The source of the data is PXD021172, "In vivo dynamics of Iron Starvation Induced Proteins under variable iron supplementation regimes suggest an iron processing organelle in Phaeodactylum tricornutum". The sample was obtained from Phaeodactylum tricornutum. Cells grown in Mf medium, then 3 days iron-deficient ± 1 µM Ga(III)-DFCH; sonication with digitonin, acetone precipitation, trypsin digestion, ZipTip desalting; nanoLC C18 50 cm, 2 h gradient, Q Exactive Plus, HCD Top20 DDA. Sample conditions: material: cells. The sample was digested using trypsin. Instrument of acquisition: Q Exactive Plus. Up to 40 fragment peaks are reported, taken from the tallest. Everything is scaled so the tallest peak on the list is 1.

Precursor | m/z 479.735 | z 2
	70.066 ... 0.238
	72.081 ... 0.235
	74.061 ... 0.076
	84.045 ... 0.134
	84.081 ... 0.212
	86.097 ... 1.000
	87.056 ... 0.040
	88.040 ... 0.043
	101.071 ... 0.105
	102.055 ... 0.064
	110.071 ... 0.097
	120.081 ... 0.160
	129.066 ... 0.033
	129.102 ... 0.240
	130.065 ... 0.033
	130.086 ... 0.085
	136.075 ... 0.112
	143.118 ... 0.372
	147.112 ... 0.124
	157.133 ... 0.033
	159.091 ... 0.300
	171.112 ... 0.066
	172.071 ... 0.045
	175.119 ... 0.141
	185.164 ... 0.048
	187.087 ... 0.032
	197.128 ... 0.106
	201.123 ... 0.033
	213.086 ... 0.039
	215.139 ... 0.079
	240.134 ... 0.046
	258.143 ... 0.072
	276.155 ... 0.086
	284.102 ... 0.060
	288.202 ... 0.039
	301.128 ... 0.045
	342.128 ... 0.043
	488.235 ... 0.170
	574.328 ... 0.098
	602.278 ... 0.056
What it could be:
1. GLWNPDEK (99%)
Mods: none
Formula: C43H63N11O14
Bond coverage: 5 of 7
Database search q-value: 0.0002
Protein match: Succinate dehydrogenase [ubiquinone] cytochrome b small subunit (PTTT1_LOCUS25552, A0A8J9T6V0)
Position in protein: 137-144
Species: Phaeodactylum tricornutum
Measured neutral mass: 957.455 Da
Residues the ladder does not order: G1-L2, P5-D6
Peak assignments: 86.097 = L/I immonium; 143.118 = a2; 159.091 = W immonium; 129.102 = y1-H2O; 70.066 = P immonium; 84.081 = K-NH3 immonium; 488.235 = y4; 84.045 = E-H2O immonium; 147.112 = y1; 276.155 = y2; 130.086 = y1-NH3; 258.143 = y2-H2O; 171.112 = b2; 102.055 = E immonium; 602.278 = y5; 301.128 = WN internal; 342.128 = PDE internal; 88.040 = D immonium; 87.056 = N immonium; 213.086 = PD internal